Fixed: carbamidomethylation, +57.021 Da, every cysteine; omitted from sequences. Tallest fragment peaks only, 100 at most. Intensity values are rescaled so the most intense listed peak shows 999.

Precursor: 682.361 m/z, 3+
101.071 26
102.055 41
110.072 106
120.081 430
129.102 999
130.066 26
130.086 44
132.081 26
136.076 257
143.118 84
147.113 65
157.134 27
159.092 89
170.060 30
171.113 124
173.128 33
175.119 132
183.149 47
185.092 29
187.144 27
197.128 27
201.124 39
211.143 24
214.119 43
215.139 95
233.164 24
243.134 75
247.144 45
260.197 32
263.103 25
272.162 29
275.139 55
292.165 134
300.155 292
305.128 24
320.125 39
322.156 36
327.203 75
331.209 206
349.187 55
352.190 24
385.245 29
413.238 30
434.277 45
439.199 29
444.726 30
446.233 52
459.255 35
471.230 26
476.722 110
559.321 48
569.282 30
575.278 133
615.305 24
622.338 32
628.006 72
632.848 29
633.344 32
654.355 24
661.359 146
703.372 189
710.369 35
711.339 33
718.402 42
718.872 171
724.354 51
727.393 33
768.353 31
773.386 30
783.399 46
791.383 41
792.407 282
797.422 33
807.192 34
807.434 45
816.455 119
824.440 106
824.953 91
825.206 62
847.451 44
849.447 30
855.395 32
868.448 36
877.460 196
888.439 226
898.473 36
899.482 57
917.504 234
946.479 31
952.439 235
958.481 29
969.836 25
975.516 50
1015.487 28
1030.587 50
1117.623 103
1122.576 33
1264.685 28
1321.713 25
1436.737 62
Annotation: 120.081: imm F; 792.407: y14++; 136.076: imm Y; 917.504: y8; 331.209: y3; 877.460: y16++; 703.372: y6; 718.872: y13++; 661.359: y12++; 292.165: b2; 575.278: y5; 175.119: y1; 171.113: internal GI; 816.455: y7; 1117.623: y10; 215.139: internal IT; 143.118: internal GI-CO; 628.006: y17+++; 1436.737: y13; 349.187: b3; 275.139: b2-NH3; 446.233: y4; 1030.587: y9; 783.399: y14-H2O++; 102.055: imm E; 320.125: internal FN(deam)G; 201.124: internal SI; 868.448: y16-H2O++; 459.255: y8++; 173.128: internal SI-CO; 727.393: b13-NH3++; 633.344: y11++ isotope; 632.848: y11++; 1264.685: y11; 1015.487: b9; 197.128: internal IT-H2O; 187.144: internal IT-CO; 263.103: internal FN(deam); 1321.713: y12; 352.190: y6++
Peptide call: YKGIFN(deam)GFSITLKEDGVR
P(correct): 99%
Modified residues: deamidation on N6 | Molecular formula: C94H145N23O28 | Monoisotopic mass: 2044.0629 Da | Share of listed intensity explained: 49% | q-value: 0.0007 | From protein: Solute carrier family 25 member 3 (Slc25a3, Q8VEM8)

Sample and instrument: The sample was prepared from Mus musculus. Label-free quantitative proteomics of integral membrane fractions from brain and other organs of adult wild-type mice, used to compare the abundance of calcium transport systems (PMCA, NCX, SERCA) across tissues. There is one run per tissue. The proteins had been digested by trypsin.